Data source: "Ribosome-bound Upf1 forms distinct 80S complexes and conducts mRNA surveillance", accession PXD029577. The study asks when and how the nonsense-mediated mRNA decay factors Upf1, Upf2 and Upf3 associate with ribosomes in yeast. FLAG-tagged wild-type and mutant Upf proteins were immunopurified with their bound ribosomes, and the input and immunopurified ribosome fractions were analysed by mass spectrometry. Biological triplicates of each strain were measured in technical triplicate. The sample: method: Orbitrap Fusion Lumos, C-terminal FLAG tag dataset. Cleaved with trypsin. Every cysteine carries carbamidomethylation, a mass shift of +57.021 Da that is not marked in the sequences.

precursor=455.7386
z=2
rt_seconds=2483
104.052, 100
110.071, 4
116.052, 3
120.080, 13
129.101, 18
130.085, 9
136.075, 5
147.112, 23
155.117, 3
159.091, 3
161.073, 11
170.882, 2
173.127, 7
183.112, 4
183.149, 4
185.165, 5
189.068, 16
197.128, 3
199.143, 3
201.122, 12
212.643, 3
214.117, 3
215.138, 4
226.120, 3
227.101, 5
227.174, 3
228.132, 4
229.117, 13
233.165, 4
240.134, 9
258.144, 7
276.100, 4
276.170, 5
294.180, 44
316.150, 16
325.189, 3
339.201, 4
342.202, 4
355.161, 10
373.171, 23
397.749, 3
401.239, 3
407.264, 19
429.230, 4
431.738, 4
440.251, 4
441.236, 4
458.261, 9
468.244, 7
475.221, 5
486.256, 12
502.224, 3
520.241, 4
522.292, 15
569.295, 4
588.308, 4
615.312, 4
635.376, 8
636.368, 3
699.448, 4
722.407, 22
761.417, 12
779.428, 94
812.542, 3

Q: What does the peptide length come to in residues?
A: 8 residues long.

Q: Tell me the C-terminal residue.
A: It is lysine (K).

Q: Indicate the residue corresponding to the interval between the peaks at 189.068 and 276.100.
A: For a gap of 87.032, the match is serine (S), with residue mass 87.032.

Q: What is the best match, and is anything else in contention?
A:
- MGSLDLFK (very strong, 99%)

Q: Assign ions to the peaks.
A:
m/z 104.05: imm(M)
m/z 120.08: imm(F)
m/z 129.10: y(1)-H2O
m/z 130.09: y(1)-NH3
m/z 147.11: y(1)
m/z 161.07: a(2)
m/z 173.13: SL-CO internal
m/z 183.11: SL-H2O internal
m/z 189.07: b(2)
m/z 201.12: SL internal
m/z 229.12: LD internal
m/z 240.13: GSL-H2O internal
m/z 258.14: GSL internal
m/z 276.10: b(3)
m/z 276.17: y(2)-H2O
m/z 294.18: y(2)
m/z 316.15: SLD internal
m/z 342.20: LDL internal
m/z 373.17: GSLD internal
m/z 407.26: y(3)
m/z 429.23: SLDL internal
m/z 522.29: y(4)
m/z 635.38: y(5)
m/z 722.41: y(6)
m/z 761.42: y(7)-H2O
m/z 779.43: y(7)

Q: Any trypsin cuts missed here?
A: Count: 0.

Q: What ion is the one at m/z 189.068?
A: The ion b(2) gives the peak at m/z 189.068; it corresponds to the first 2 residues (MG), charge 1+.

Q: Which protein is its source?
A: ATP-dependent rRNA helicase RRP3 (RRP3, P38712), residues 361 to 368.

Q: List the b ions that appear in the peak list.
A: b2 and b3.